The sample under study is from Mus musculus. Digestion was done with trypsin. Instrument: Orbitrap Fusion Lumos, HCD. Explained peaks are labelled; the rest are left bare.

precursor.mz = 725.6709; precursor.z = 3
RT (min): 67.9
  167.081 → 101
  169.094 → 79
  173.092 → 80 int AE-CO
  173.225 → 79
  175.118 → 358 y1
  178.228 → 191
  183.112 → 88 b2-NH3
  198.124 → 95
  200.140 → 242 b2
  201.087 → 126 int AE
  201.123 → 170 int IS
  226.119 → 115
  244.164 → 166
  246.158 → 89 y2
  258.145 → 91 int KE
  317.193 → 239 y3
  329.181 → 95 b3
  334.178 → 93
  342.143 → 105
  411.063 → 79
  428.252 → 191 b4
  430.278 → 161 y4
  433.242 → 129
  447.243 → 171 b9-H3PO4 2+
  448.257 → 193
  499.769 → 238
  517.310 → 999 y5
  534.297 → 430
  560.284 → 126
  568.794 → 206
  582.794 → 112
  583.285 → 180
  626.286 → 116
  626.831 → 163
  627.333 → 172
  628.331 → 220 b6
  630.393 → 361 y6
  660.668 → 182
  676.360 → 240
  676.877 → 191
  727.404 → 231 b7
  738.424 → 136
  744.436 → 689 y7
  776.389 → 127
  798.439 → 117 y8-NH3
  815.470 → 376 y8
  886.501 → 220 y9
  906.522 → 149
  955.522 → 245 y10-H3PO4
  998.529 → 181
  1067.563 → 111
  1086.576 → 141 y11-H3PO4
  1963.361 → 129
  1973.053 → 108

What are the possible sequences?
AKEVAEVS(+79.97)PMS(+79.97)AANISIAAR (confident)

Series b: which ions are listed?
b2, b3, b4, b6 and b7.

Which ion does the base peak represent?
The annotation at m/z 517.310 is y5, which stands for the last 5 residues (SIAAR), charge 1+.